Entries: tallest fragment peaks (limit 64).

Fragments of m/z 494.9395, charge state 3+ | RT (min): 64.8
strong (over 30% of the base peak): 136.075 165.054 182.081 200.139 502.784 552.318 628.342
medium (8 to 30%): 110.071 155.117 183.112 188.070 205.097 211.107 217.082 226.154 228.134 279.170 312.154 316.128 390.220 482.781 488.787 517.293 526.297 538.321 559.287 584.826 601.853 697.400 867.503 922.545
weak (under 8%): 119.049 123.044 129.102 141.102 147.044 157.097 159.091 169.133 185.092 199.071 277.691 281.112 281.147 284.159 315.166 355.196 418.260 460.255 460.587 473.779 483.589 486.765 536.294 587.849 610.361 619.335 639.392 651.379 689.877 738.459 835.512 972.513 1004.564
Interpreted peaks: y1+ = 205.097 | y4+ = 559.287 | y8+ = 972.513 | y8++ = 486.765 | y9++ = 536.294 | y10++ = 584.826 | y10+++ = 390.220 | y11++ = 628.342 | b2+ = 228.134 | b3+ = 315.166 | y2-H2O+ = 316.128 | y11-H2O++ = 619.335 | b2-NH3+ = 211.107 | b10-NH3++ = 502.784 | a2+ = 200.139 | internal-SPV = 284.159 | internal-PKE = 355.196 | immonium W = 159.091
Possible sequences:
1. NLSPVGRVTPKEW	99%
Modifications: none | Formula: C67H107N19O19 | Backbone bonds with an ion: 6 of 12 | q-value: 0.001 | Precursor neutral mass: 1481.797 Da | Stretches of unproven order: N1-L2, G6-T9, P10-E12
Another precursor seems to contribute: LARQIGVEHVVVY [z=3] - y1+ = 182.081 | y2+ = 281.147 | b6+ = 639.392 | b7+ = 738.459 | b8+ = 867.503 | b9+ = 1004.564

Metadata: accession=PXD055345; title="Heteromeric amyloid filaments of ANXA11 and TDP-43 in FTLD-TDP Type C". The sample is from Homo sapiens. The protease here was chymotrypsin. How were the spectra acquired? On Q Exactive Plus, using HCD.